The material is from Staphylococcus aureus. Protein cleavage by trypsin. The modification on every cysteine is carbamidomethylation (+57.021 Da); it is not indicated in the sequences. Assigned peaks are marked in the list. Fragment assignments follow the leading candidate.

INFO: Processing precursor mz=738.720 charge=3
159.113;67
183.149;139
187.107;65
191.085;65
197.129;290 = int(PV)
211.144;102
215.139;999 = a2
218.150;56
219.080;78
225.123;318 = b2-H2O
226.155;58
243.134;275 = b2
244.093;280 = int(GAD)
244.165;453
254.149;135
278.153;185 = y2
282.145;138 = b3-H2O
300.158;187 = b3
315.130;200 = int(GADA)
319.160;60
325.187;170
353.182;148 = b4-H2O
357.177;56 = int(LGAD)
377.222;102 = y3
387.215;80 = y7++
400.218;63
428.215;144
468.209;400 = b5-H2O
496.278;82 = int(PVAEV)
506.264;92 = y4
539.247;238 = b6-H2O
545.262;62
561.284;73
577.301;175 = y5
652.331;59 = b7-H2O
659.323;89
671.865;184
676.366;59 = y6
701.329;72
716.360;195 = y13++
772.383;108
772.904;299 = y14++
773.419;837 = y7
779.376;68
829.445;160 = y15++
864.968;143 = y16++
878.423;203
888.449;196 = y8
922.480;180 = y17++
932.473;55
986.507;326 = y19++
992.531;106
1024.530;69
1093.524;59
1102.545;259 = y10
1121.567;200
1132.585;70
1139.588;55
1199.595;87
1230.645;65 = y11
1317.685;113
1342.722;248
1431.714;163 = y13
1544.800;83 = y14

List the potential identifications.
ELGADAIINSKDVDPVAEVMK [highly likely]

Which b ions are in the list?
b2 and b3.

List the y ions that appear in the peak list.
y2, y3, y4, y5, y6, y7, y8, y10, y11, y13, y14, y15, y16, y17 and y19.